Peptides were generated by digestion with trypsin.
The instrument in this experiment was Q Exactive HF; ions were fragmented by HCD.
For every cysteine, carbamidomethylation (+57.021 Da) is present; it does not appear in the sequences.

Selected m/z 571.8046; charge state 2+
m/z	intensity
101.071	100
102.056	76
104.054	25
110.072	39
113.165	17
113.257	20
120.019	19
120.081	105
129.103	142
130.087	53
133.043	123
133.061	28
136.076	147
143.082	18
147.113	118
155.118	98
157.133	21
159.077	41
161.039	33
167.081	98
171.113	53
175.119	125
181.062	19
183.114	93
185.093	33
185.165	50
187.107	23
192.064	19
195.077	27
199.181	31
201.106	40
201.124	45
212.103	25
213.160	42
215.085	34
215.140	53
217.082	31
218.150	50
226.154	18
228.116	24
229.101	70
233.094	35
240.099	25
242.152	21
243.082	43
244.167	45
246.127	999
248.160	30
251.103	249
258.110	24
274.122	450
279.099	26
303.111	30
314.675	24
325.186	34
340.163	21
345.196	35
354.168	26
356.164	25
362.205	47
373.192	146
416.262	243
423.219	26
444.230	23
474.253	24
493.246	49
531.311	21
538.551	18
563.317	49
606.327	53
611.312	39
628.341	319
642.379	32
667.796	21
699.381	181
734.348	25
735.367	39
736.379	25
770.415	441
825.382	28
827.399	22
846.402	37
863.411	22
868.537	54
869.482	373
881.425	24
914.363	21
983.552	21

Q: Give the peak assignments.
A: {"y1 +R": 175.119, "y4 +GIA": 416.262, "y6 +PD": 628.341, "y6++": 314.675, "y7 +A": 699.381, "y8 +A": 770.415, "y9 +V": 869.482, "b2 +CL": 274.122, "b3 +V": 373.192, "b4 +A": 444.230, "y6-NH3": 611.312, "a1": 133.043, "a2": 246.127, "a3": 345.196, "internal AA": 143.082, "internal VA": 171.113, "internal LV-CO": 185.165, "internal LV": 213.160, "internal VAA": 242.152}

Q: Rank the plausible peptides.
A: CLVAAPDGIAR (high, 99%)